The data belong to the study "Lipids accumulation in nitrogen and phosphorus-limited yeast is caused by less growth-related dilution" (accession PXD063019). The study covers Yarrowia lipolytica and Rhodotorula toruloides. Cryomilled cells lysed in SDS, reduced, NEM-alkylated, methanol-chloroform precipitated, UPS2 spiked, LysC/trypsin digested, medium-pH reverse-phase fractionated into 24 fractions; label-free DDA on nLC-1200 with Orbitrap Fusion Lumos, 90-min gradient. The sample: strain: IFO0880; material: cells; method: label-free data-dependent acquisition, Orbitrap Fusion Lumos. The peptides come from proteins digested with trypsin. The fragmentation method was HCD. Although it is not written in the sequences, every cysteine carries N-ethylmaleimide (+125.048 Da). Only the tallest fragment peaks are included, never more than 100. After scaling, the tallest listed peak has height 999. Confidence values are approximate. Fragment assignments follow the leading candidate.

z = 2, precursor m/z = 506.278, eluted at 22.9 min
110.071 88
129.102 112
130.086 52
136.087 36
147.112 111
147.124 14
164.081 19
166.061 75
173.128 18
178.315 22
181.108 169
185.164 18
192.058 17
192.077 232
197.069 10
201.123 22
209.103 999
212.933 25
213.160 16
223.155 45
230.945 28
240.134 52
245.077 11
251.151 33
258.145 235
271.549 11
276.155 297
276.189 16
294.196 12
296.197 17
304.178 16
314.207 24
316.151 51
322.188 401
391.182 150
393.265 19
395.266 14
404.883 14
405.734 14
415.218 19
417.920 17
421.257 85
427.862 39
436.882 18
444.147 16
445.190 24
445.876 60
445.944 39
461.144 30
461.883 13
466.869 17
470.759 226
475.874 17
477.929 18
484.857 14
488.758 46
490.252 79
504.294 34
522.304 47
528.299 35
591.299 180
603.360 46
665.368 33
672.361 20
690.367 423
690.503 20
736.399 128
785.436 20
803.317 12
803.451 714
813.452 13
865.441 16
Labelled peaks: 147.11 = y(1), 276.16 = y(2), 391.18 = y(3), 490.25 = y(4), 591.30 = y(5), 690.37 = y(6), 803.45 = y(7), 470.76 = y(8)++, 209.10 = b(2), 322.19 = b(3), 421.26 = b(4), 522.30 = b(5), 736.40 = b(7), 865.44 = b(8), 129.10 = y(1)-H2O, 130.09 = y(1)-NH3, 258.15 = y(2)-H2O, 672.36 = y(6)-H2O, 785.44 = y(7)-H2O, 304.18 = b(3)-H2O, 504.29 = b(5)-H2O, 603.36 = b(6)-H2O, 181.11 = a(2), 294.20 = a(3), 173.13 = int(VT-CO), 185.16 = int(IV-CO), 201.12 = int(VT), 213.16 = int(IV), 223.16 = int(HI-CO), 245.08 = int(DE), 251.15 = int(HI), 296.20 = int(IVT-H2O), 314.21 = int(IVT), 316.15 = int(TVD), 415.22 = int(VTVD), 445.19 = int(TVDE), 110.07 = immonium H
Assignment: AHIVTVDEK (confident, 99%)
Chemical formula: C44H74N12O15
Explained intensity: 82%
Cleavages seen: 8 of 8
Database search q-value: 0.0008
Observed mass: 1010.541 Da